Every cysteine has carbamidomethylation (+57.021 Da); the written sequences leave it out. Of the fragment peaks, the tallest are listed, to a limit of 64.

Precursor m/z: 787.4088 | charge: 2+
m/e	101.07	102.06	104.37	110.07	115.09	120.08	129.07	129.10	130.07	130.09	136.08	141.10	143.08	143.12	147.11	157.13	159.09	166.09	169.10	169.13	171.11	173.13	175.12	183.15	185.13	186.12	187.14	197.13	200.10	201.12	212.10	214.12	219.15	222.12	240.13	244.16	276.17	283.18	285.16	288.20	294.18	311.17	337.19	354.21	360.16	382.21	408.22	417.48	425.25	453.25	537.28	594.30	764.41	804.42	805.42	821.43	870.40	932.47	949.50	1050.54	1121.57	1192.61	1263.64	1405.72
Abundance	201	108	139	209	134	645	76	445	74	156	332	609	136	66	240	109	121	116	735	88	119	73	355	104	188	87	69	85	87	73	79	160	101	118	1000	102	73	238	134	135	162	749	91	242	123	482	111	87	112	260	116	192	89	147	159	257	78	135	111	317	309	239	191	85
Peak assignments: 147.11 [y1], 294.18 [y2], 537.28 [y4], 594.30 [y5], 764.41 [y7], 821.43 [y8], 1050.54 [y10], 1121.57 [y11], 1192.61 [y12], 1263.64 [y13], 1405.72 [y15], 169.10 [b2], 240.13 [b3], 311.17 [b4], 382.21 [b5], 453.25 [b6], 129.10 [y1-H2O], 130.09 [y1-NH3], 276.17 [y2-H2O], 932.47 [y9-NH3], 222.12 [b3-H2O], 141.10 [a2], 283.18 [a4], 354.21 [a5], 425.25 [a6], 115.09 [int(AA-CO)], 143.08 [int(AA)], 143.12 [int(GL-CO)], 171.11 [int(GL)], 214.12 [int(AAA)], 285.16 [int(AAAA)], 101.07 [imm(Q)], 120.08 [imm(F)], 159.09 [imm(W)]
Candidates, best first:
1) APAAAAATQGGLGGWFK	very high
Error: -1.2 ppm
Matched intensity: 72%
Cleavages seen: 12 of 16

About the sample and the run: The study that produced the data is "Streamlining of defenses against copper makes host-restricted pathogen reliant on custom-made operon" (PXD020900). The sample comes from Bordetella bronchiseptica. Recorded for this sample: material: cells; medium: Stainer-Scholte medium. Digest: trypsin. Run on Q Exactive.